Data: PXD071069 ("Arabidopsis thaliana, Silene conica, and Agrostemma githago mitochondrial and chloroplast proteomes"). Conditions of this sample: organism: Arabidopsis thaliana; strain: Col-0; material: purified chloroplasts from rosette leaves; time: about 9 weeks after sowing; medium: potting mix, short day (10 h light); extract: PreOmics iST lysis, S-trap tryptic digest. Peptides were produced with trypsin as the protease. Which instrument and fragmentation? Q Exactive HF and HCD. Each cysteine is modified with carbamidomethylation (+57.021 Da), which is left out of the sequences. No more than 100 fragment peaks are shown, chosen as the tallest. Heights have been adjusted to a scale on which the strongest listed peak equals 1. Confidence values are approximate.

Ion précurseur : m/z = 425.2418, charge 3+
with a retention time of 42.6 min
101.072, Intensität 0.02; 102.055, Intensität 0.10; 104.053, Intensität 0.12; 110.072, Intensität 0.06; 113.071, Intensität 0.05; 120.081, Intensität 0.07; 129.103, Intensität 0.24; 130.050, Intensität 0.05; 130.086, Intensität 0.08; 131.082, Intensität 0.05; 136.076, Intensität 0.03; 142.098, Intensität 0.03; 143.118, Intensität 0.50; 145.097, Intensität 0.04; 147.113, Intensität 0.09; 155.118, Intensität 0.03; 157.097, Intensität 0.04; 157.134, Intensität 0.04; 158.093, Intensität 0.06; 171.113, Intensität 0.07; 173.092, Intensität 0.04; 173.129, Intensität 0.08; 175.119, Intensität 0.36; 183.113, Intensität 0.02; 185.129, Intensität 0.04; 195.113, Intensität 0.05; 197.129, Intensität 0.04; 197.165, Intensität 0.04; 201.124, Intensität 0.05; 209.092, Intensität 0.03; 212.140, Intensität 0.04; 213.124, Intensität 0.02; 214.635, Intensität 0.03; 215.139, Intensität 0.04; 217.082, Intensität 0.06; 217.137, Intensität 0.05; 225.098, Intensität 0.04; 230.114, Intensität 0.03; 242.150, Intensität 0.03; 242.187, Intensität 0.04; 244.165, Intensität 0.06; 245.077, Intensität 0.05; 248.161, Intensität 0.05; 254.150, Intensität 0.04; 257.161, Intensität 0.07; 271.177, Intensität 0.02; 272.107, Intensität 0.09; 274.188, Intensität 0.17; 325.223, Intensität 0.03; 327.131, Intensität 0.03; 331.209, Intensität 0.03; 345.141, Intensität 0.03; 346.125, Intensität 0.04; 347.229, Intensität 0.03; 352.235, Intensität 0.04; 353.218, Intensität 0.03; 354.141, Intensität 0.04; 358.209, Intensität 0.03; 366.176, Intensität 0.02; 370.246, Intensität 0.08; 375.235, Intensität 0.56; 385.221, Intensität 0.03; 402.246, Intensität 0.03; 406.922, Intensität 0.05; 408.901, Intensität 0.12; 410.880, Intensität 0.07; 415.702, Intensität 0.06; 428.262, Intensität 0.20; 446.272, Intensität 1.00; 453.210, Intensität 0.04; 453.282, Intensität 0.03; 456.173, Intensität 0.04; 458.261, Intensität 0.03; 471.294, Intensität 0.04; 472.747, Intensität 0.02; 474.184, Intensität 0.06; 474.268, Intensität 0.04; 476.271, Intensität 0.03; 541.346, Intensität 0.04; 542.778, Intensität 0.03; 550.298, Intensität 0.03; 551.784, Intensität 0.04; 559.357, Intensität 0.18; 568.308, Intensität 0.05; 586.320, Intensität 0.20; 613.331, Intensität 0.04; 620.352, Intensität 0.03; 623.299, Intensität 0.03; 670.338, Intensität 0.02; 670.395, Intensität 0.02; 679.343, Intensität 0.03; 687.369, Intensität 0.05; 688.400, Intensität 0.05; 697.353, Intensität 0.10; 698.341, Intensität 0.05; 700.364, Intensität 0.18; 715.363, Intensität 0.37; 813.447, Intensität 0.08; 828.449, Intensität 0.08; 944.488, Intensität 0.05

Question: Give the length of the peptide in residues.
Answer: The peptide has 11 residues.

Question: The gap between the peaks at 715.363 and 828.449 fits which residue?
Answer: Observed difference: 113.086. Matching residue: leucine or isoleucine (L/I). Residue mass: 113.084.

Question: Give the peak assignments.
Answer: imm(Q) = 101.072, imm(E) = 102.055, internal AT-CO = 145.097, internal LA-CO = 157.134, y1-NH3 = 158.093, internal AT = 173.092, internal TV-CO = 173.129, y1 = 175.119, internal TV-H2O = 183.113, internal LA = 185.129, internal TV = 201.124, y4-H2O++ = 214.635, internal TD = 217.082, internal QT = 230.114, internal LQ = 242.150, b2 = 242.187, internal DE = 245.077, y2-NH3 = 257.161, y5-H2O++ = 271.177, y2 = 274.188, internal QTD-H2O = 327.131, internal QTD = 345.141, internal TDE = 346.125, b3-H2O = 352.235, b3-NH3 = 353.218, y3-NH3 = 358.209, b3 = 370.246, y3 = 375.235, y4-H2O = 428.262, y4 = 446.272, b4-H2O = 453.282, b4 = 471.294, internal QTDE = 474.184, y5-H2O = 541.346, b10++ = 550.298, y5 = 559.357, b5-H2O = 568.308, b5 = 586.320, y6-H2O = 670.395, a6 = 687.369, y6 = 688.400, b6-H2O = 697.353, b6-NH3 = 698.341, b6 = 715.363, b7 = 828.449

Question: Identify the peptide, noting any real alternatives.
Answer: {"KLQTDELATVR": "99%"}

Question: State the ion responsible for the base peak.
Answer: m/z 446.272, ion y4, the last 4 residues (ATVR), charge 1+.